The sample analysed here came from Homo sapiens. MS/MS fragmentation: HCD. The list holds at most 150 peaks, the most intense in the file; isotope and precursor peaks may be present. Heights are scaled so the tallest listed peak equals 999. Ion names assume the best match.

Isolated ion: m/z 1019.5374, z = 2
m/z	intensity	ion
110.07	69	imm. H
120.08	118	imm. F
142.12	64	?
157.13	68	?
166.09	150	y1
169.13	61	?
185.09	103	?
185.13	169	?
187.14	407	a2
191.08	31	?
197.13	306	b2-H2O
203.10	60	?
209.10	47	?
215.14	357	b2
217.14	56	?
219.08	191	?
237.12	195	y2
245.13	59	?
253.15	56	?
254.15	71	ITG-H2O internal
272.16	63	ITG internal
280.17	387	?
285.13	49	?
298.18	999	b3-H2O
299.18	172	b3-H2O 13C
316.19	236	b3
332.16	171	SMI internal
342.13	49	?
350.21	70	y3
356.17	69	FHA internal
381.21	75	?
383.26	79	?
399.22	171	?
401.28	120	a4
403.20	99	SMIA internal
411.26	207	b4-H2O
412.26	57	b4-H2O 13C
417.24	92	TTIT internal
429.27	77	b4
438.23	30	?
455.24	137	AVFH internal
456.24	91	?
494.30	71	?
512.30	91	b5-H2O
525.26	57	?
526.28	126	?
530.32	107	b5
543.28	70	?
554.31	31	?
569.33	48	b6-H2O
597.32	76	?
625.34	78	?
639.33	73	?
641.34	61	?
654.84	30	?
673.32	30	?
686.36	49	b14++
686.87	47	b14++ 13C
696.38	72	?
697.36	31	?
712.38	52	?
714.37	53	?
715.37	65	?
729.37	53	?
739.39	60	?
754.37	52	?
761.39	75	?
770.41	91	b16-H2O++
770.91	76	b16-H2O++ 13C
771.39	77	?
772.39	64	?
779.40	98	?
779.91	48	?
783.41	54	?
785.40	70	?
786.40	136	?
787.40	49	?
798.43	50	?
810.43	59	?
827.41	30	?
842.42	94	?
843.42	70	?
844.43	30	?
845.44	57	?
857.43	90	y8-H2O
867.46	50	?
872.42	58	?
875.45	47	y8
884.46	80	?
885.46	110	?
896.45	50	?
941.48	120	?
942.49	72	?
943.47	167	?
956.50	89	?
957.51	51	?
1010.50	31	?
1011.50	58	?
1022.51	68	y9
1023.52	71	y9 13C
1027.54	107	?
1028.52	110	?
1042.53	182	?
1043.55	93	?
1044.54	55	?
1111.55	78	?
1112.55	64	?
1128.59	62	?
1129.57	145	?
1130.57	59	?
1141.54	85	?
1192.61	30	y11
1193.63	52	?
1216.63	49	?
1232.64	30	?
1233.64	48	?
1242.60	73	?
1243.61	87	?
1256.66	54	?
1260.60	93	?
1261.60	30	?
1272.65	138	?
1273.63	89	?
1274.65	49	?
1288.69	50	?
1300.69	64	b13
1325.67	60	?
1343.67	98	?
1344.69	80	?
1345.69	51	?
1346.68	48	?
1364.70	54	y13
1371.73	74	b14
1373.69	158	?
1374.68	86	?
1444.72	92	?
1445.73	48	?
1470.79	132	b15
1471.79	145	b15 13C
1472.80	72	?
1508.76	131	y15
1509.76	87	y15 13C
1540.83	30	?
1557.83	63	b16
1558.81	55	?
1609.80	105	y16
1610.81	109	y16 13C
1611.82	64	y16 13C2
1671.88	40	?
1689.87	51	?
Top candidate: ITTITGSTAAVFHAVSMIAF
Conf.: 99%
Alternatives: -
Modifications: none | Chemical formula: C93H148N22O27S | Theoretical neutral mass: 2037.0605 Da | Share of listed intensity explained: 44% | Backbone bonds with an ion: 15 of 19 | Organism: Homo sapiens | Order taken from the database: I1-T2, G6-S7, T8-A9, A10-V11